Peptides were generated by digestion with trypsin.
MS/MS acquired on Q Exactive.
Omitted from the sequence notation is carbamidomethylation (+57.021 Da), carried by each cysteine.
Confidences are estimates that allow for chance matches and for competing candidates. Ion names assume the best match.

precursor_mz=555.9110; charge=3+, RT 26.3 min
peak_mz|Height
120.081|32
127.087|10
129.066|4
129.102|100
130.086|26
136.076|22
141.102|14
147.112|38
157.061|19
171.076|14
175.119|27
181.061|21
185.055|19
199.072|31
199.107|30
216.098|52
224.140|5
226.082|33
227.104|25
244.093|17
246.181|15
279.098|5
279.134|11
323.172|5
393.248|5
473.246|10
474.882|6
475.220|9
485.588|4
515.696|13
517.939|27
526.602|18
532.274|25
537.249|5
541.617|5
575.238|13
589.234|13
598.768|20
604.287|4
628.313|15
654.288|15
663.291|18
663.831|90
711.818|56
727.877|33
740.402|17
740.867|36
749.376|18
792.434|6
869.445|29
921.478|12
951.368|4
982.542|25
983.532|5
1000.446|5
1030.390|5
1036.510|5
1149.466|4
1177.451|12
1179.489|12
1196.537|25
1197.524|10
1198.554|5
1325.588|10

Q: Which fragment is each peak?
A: y1 +K (147.112), y2 +V (246.181), y3 +F (393.248), y6 +NRE (792.434), y7 +E (921.478), y8 +D (1036.510), y9 +C (1196.537), y9²⁺ (598.768), y10 +E (1325.588), y10²⁺ (663.291), y11²⁺ +P (711.818), y11³⁺ (474.882), b2 +NE (244.093), y1-H2O (129.102), y1-NH3 (130.086), y10-H2O²⁺ (654.288), b2-H2O (226.082), a2 (216.098), F immonium (120.081), y11³⁺ iso1 (475.220)

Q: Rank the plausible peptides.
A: NEPECDENREFVK
Match probability: 0.99